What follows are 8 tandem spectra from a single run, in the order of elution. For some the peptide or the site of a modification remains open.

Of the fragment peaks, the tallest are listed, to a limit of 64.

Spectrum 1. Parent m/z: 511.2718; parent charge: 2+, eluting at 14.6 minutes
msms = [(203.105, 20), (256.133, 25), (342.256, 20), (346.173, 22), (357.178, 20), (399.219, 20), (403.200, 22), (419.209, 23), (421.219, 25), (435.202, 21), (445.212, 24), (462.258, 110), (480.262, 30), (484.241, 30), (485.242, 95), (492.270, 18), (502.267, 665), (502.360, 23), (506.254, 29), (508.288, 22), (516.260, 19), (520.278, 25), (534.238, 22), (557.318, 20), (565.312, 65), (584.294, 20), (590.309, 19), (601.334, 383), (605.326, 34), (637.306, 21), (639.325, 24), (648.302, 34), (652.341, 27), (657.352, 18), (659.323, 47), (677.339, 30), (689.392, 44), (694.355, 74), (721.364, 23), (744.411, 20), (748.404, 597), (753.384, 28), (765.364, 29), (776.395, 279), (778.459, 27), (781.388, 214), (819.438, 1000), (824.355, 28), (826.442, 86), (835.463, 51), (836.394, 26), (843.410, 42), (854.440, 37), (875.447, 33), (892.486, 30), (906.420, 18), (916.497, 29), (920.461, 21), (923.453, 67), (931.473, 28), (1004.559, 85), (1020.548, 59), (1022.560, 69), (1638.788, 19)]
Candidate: TTAFVPTER
Confidence: 85%
Close rivals: none
Modifications: none
Precursor mass error: +4.9 ppm
Assigned peaks: 203.105 b_2, 256.133 b_3-H2O, 403.200 b_4-H2O, 421.219 b_4, 485.242 y_4-NH3, 502.267 y_4, 520.278 b_5, 584.294 y_5-NH3, 601.334 y_5, 748.404 y_6, 819.438 y_7

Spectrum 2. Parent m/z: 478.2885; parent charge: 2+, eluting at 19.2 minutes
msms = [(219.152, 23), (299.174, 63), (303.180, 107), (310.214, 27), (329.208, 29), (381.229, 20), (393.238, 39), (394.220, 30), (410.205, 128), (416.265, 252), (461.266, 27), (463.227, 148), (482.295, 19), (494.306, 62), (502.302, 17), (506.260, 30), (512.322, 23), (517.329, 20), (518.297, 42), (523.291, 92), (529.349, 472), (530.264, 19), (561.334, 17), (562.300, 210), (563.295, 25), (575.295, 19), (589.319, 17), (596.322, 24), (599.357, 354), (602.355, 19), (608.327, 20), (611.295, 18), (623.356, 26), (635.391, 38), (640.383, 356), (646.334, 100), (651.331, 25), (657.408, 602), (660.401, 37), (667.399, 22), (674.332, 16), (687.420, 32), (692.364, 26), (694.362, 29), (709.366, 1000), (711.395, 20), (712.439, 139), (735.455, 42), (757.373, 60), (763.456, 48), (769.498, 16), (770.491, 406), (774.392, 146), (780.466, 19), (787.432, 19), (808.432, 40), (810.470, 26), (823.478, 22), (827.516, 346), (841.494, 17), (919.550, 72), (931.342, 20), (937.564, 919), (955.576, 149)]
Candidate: QGLQLIQR
Confidence: 98%
Close rivals: none
Modifications: none
Precursor mass error: +1.4 ppm
Protein: Adenylosuccinate lyase (AM587_10009199, W2H3J0)
Assigned peaks: 299.174 b_3, 303.180 y_2, 329.208 y_5++, 410.205 b_4-NH3, 416.265 y_3, 512.322 y_4-NH3, 523.291 b_5-NH3, 529.349 y_4, 635.391 b_6-H2O, 640.383 y_5-NH3, 657.408 y_5, 763.456 b_7-H2O, 770.491 y_6, 827.516 y_7, 955.576 p

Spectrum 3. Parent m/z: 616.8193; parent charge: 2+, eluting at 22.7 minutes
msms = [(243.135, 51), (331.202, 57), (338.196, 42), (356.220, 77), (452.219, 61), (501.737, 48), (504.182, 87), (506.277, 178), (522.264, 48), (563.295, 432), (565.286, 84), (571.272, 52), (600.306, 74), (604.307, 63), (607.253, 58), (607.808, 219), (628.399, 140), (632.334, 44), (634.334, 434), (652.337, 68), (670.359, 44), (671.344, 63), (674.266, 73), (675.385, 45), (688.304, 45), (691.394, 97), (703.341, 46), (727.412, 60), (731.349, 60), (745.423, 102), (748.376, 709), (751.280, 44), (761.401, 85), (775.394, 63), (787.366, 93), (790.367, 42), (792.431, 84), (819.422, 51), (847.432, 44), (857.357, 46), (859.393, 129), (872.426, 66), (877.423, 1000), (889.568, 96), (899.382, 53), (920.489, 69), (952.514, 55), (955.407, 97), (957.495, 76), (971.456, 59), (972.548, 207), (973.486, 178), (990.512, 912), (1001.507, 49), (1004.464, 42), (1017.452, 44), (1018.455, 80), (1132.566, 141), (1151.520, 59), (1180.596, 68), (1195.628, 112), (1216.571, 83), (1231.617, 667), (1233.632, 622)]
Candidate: EILENAGPSFR
Confidence: 98%
Close rivals: none
Modifications: none
Precursor mass error: +3.5 ppm
Assigned peaks: 243.135 b_2, 356.220 b_3, 506.277 y_4, 563.295 y_5, 607.808 p-H2O++, 634.334 y_6, 652.337 b_6-H2O, 731.349 y_7-NH3, 748.376 y_7, 877.423 y_8, 973.486 y_9-NH3, 990.512 y_9

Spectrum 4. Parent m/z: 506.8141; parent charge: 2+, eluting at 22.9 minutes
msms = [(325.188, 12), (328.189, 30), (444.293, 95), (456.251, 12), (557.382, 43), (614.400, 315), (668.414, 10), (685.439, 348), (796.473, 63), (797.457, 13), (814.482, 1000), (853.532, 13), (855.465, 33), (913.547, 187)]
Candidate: none found

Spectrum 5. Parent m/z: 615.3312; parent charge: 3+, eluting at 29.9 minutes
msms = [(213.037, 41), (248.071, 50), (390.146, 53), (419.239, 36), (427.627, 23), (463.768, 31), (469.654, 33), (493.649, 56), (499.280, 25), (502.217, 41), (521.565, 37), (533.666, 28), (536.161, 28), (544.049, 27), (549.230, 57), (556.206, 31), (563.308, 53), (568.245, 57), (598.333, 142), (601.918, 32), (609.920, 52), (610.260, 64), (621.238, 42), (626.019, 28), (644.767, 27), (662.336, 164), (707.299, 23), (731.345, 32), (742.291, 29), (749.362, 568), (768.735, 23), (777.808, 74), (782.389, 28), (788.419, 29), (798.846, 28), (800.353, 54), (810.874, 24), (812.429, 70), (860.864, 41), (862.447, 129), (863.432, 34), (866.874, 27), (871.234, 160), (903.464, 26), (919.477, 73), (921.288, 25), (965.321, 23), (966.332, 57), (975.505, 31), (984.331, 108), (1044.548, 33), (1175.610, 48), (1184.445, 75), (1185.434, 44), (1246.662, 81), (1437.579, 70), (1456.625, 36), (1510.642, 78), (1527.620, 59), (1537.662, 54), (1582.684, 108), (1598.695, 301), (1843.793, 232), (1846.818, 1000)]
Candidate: RGPSTVVDLDQLDTLSK
Confidence: 70%
Close rivals: none
Assigned peaks: 563.308 y_5, 598.333 b_6, 812.429 b_8, 919.477 y_8, 1246.662 y_11

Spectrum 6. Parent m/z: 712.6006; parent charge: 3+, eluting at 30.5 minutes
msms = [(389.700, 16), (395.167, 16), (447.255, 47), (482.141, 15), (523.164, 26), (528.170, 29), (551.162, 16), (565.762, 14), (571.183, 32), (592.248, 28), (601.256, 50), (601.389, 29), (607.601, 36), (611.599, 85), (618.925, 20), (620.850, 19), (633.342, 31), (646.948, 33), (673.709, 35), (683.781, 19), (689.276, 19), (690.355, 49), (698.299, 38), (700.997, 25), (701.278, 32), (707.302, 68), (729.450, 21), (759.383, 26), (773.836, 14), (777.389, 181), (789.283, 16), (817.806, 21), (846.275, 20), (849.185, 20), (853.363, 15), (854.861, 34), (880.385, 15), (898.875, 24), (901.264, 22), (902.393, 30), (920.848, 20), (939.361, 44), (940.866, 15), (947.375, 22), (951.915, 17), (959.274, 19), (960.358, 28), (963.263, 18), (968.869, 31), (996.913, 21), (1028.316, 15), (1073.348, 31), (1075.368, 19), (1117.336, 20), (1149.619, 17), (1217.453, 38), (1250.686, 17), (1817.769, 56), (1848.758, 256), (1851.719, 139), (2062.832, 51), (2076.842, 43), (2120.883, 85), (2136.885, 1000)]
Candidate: unidentified

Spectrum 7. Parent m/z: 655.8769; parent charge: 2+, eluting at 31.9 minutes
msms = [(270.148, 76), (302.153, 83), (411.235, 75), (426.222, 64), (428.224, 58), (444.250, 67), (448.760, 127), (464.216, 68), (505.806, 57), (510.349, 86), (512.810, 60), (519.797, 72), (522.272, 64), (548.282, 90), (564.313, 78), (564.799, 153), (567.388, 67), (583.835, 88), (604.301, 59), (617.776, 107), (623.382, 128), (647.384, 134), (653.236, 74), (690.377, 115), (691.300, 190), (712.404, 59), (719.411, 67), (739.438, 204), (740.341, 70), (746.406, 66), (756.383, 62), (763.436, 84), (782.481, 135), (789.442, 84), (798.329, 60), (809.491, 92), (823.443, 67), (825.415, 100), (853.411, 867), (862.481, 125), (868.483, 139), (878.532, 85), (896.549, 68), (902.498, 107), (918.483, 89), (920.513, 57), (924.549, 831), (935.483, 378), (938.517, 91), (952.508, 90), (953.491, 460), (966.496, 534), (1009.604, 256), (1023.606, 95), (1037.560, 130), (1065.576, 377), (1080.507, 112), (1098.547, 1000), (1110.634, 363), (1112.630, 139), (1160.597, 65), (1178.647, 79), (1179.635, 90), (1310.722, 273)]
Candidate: unassigned

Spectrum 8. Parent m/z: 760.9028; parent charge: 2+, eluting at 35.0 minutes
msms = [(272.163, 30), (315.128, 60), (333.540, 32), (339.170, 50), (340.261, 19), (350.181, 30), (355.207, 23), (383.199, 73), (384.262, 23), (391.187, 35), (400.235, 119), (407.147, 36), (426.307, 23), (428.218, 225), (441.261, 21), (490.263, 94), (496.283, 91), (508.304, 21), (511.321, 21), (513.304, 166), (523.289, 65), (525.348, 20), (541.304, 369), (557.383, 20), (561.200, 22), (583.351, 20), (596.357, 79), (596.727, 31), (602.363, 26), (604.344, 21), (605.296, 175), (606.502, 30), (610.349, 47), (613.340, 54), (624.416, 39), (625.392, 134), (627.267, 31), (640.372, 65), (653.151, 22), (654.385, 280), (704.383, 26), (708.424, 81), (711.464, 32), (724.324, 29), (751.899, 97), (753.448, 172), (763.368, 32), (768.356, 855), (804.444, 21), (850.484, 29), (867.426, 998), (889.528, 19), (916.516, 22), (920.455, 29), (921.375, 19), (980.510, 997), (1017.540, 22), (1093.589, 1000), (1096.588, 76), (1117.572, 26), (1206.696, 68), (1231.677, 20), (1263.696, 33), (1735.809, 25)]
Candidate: not identified

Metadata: Source species: Phytophthora nicotianae. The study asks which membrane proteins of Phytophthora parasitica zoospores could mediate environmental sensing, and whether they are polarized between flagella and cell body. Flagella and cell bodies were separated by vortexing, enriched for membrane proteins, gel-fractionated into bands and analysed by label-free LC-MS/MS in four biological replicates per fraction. Conditions of this sample: material: zoospore flagella membrane fraction; time: zoospore stage; medium: V8 liquid medium, then 2% water agar for 7 days, zoospores released in water; extract: membrane-enriched (Mem-PER), SDS-PAGE gel band in-gel tryptic digest. Proteolysis: trypsin. Acquired on timsTOF Pro.